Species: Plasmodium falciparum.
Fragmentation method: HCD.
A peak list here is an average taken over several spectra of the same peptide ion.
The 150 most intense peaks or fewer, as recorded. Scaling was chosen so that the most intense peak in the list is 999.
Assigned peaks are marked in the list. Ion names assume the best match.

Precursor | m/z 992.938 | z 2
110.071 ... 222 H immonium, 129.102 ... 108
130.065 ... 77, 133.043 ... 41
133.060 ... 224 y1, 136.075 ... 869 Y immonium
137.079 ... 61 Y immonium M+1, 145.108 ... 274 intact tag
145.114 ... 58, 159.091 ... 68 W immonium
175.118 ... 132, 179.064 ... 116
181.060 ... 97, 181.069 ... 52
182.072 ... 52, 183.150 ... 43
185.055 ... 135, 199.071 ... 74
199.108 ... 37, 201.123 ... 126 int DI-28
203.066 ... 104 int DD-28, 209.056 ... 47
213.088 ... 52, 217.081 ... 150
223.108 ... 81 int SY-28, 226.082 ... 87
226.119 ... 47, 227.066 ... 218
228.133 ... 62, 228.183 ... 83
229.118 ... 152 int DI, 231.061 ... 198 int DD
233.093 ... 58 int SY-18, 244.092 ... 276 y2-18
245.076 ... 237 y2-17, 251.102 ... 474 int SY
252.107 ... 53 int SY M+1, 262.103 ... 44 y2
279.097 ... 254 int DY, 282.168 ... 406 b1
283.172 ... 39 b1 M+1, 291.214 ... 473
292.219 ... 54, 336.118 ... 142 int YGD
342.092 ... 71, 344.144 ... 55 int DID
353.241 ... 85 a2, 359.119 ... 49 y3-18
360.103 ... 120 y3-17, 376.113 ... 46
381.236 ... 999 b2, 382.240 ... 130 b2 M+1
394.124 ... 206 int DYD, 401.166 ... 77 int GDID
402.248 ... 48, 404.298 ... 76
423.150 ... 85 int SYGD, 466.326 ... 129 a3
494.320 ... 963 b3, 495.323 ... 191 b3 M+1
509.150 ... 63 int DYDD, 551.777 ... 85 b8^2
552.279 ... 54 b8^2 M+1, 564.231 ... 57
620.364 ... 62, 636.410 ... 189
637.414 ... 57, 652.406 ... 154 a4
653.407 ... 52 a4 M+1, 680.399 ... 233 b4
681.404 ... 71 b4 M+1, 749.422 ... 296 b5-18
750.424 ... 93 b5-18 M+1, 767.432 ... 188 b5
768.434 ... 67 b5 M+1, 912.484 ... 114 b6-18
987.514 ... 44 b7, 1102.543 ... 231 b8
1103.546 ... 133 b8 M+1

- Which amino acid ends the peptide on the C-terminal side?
  N (asparagine).

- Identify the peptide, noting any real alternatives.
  {"(itraq4)-HVIWSYGDIDYDDEN": "99%"}